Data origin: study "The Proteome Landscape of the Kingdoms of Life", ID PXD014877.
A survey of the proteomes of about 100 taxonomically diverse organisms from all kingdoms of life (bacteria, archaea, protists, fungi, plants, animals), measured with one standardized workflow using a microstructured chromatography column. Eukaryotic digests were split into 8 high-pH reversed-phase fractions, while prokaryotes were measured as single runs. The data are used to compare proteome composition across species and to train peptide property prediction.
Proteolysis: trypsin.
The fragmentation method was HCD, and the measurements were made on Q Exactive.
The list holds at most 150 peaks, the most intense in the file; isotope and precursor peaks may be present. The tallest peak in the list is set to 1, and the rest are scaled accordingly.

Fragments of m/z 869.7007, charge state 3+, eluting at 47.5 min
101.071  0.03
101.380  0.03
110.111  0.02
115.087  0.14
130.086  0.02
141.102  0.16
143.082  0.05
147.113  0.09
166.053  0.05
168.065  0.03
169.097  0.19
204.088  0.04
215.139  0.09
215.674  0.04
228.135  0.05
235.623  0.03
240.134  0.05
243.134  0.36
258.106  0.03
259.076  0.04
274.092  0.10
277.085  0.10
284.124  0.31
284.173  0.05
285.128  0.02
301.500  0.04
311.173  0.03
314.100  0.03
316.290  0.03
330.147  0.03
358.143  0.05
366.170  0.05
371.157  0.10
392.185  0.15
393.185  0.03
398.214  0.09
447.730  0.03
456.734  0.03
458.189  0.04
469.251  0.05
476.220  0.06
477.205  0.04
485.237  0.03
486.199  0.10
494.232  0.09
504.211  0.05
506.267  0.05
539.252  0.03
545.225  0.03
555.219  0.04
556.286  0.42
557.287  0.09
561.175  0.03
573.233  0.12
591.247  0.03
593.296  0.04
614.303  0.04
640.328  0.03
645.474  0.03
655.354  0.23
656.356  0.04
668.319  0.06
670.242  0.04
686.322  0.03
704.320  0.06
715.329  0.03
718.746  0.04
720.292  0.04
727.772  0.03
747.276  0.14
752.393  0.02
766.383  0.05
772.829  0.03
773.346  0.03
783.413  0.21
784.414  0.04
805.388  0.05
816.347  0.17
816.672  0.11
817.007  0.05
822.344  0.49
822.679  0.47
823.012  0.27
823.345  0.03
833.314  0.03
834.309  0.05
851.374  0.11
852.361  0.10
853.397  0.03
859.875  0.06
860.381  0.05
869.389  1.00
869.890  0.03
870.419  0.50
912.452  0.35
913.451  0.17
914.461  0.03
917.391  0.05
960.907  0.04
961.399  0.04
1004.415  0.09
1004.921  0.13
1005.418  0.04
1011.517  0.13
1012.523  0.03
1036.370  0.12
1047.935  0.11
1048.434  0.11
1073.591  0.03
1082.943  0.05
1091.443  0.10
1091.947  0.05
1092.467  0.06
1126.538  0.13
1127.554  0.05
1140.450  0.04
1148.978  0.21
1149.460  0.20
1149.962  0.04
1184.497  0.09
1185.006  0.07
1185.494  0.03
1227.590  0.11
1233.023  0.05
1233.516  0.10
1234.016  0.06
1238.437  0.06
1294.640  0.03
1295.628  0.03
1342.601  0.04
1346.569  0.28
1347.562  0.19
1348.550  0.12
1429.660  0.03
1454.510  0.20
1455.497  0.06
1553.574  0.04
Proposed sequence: AAPADSSSSDSSDSDTDVEQVSANHK
Assignment confidence: secure
Next best: nothing close
Formula: C101H159N31O50 | Theoretical neutral mass: 2606.0852 Da | Precursor mass error: -1.9 ppm | Observed mass: 2606.080 Da | Order taken from the database: S12-D13
Peaks accounted for: 147.113 -> y1; 284.173 -> y2; 398.214 -> y3; 469.251 -> y4; 556.286 -> y5; 655.354 -> y6; 783.413 -> y7; 912.452 -> y8; 456.734 -> y8^2; 1011.517 -> y9; 506.267 -> y9^2; 1126.538 -> y10; 1227.590 -> y11; 614.303 -> y11^2; 1342.601 -> y12; 1429.660 -> y13; 715.329 -> y13^2; 816.347 -> y15^2; 859.875 -> y16^2; 917.391 -> y17^2; 960.907 -> y18^2; 1004.415 -> y19^2; 1047.935 -> y20^2; 1091.443 -> y21^2; 1148.978 -> y22^2; 1184.497 -> y23^2; 1233.023 -> y24^2; 822.344 -> y24^3; 143.082 -> b2; 240.134 -> b3; 311.173 -> b4; 130.086 -> y1-17; 539.252 -> y5-17; 766.383 -> y7-17; 447.730 -> y8-18^2; 851.374 -> y16-17^2; 1082.943 -> y21-17^2; 1140.450 -> y22-17^2; 115.087 -> a2; 141.102 -> internal AP-28; 169.097 -> internal AP; 228.135 -> internal QV; 258.106 -> internal EQ; 284.124 -> internal PAD; 371.157 -> internal PADS; 458.189 -> internal PADSS; 101.071 -> Imm-Q; 285.128 -> internal PAD isotope; 557.287 -> y5 isotope; 656.356 -> y6 isotope; 784.414 -> y7 isotope; 822.679 -> y24^3 isotope; 823.012 -> y24^3 2nd isotope; 823.345 -> y24^3 3rd isotope; 860.381 -> y16^2 isotope; 913.451 -> y8 isotope; 914.461 -> y8 2nd isotope; 1004.921 -> y19^2 isotope; 1005.418 -> y19^2 2nd isotope; 1012.523 -> y9 isotope; 1048.434 -> y20^2 isotope; 1091.947 -> y21^2 isotope; 1185.006 -> y23^2 isotope; 1233.516 -> y24^2 isotope; 1234.016 -> y24^2 2nd isotope